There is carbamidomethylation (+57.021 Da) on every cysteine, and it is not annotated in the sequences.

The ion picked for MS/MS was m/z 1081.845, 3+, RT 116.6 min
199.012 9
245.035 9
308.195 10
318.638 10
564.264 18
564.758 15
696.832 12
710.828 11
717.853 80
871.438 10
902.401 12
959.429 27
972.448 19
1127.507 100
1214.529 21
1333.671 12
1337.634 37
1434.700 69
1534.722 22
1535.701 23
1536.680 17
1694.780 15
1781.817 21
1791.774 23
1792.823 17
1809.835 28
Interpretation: EPYYARPEPELETFSPPLPAGPGEEWER
Estimated confidence: about even
Precursor neutral mass: 3242.513 Da
Fragment annotation:
308.195  PPL internal
564.264  y10²⁺
717.853  y13²⁺
902.401  y7
959.429  y8
1127.507  y10
1214.529  b10-H2O
1337.634  y12
1434.700  y13
1792.823  b15-NH3
1809.835  b15

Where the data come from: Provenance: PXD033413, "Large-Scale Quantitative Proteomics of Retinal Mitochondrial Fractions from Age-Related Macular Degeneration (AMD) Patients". Organism(s): Homo sapiens. Sample conditions: material: retinal pigment epithelium, organelle-enriched fraction; clinical group: early AMD (Minnesota Grading System stage 2). Protease for the digest: trypsin. Note that the instrument was Orbitrap Fusion Lumos.